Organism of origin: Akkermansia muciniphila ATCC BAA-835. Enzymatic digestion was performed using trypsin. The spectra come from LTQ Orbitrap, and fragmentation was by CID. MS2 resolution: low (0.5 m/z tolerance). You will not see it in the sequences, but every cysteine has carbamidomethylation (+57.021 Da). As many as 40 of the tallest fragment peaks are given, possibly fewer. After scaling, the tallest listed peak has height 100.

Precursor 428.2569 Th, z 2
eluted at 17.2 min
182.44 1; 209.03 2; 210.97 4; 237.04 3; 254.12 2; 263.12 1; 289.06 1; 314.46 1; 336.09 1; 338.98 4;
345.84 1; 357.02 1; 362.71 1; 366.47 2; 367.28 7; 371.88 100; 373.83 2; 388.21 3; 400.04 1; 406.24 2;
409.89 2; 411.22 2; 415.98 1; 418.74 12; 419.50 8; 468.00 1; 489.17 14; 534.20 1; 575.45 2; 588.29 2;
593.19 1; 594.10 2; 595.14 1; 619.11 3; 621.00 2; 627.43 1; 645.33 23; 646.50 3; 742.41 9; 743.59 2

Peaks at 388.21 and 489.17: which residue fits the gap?
The distance between the peaks is 100.96, which fits the residue mass of threonine (T), 101.05.

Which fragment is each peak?
b2 at 210.97, b4 at 367.28, y7 2+ at 371.88, y3 at 388.21, y4 at 489.17, y6 at 645.33, y6 iso1 at 646.50, y7 at 742.41, y7 iso1 at 743.59

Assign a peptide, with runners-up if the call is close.
IPGVTVNR
Reliability: very high

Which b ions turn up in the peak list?
b2 and b4.